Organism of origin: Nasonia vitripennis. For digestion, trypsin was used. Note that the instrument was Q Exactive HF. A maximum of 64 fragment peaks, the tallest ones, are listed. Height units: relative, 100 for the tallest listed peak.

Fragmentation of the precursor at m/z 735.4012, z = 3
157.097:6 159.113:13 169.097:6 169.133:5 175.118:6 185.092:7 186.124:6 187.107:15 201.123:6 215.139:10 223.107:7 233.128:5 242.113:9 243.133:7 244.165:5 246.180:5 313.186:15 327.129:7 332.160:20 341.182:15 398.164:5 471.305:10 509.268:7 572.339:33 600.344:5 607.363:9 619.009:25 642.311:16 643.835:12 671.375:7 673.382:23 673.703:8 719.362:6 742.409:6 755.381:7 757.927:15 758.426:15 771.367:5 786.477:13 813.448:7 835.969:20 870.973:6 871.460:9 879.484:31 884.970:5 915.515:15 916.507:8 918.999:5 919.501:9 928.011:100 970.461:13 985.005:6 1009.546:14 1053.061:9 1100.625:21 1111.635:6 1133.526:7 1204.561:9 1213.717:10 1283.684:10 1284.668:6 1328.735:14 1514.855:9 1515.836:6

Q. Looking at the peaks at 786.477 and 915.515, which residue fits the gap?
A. The spacing comes out at 129.038. That corresponds to glutamate (E), residue mass 129.043.

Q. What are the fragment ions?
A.
246.18 → y2 +VK
572.34 → y5 +PTQ
673.38 → y6 +T
786.48 → y7 +L
915.52 → y8 +E
1100.63 → y10 +GK
1213.72 → y11 +I
607.36 → y11²⁺
1328.74 → y12 +D
1514.86 → y14 +SV
757.93 → y14²⁺
835.97 → y16²⁺ +GV
879.48 → y17²⁺ +S
928.01 → y18²⁺ +P
619.01 → y18³⁺
1009.55 → y19²⁺ +Y
1053.06 → y20²⁺ +S
187.11 → b2 +VS
870.97 → y17-NH3²⁺
919.00 → y18-H2O²⁺
919.50 → y18-NH3²⁺
169.10 → b2-H2O
332.16 → b3-H2O
159.11 → a2
157.10 → GV internal
185.09 → PS internal
186.12 → GK internal
215.14 → LT internal
242.11 → PSG internal
243.13 → EL internal
341.18 → PSGV internal
758.43 → y14²⁺ M+1

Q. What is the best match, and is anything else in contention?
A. VSYPSGVSVDIGKELTPTQVK - confident
Probably co-isolated: QSQAIEDMVAYAQETQHEK/3 at m/z 736.01, with y6 771.37, y8 970.46, y9 1133.53, y10 1204.56